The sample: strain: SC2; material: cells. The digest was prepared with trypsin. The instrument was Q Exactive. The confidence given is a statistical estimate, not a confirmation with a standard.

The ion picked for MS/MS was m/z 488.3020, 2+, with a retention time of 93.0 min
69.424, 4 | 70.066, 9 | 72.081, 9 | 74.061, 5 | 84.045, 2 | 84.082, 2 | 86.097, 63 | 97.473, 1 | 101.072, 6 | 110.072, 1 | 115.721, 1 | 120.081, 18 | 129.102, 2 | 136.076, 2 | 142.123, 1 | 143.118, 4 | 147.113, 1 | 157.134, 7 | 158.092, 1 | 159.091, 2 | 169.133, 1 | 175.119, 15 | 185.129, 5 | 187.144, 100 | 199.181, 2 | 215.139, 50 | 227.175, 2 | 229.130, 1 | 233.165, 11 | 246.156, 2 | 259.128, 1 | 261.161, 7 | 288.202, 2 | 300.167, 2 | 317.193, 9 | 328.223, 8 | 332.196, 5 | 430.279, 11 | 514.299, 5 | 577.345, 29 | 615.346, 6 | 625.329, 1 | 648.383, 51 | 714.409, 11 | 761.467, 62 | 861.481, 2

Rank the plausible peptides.
  TLLAFLAAR [0.99]

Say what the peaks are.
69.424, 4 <?> | 70.066, 9 <?> | 72.081, 9 <?> | 74.061, 5 <a(1)> | 84.045, 2 <?> | 84.082, 2 <?> | 86.097, 63 <immonium L/I> | 97.473, 1 <?> | 101.072, 6 <?> | 110.072, 1 <?> | 115.721, 1 <?> | 120.081, 18 <immonium F> | 129.102, 2 <?> | 136.076, 2 <?> | 142.123, 1 <?> | 143.118, 4 <?> | 147.113, 1 <?> | 157.134, 7 <LA-CO internal> | 158.092, 1 <y(1)-NH3> | 159.091, 2 <?> | 169.133, 1 <?> | 175.119, 15 <y(1)> | 185.129, 5 <LA internal> | 187.144, 100 <a(2)> | 199.181, 2 <LL-CO internal> | 215.139, 50 <b(2)> | 227.175, 2 <LL internal> | 229.130, 1 <y(2)-NH3> | 233.165, 11 <FL-CO internal> | 246.156, 2 <y(2)> | 259.128, 1 <?> | 261.161, 7 <FL internal> | 288.202, 2 <?> | 300.167, 2 <y(3)-NH3> | 317.193, 9 <y(3)> | 328.223, 8 <b(3)> | 332.196, 5 <LAF internal> | 430.279, 11 <y(4)> | 514.299, 5 <?> | 577.345, 29 <y(5)> | 615.346, 6 <?> | 625.329, 1 <?> | 648.383, 51 <y(6)> | 714.409, 11 <?> | 761.467, 62 <y(7)> | 861.481, 2 <?>

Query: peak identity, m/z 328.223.
m/z 328.223, ion b(3), the first 3 residues (TLL), charge 1+.

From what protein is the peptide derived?
Ribosomal RNA large subunit methyltransferase J (rlmJ, A0ABX6EPT9, Methylocystis rosea), residues 256 to 264.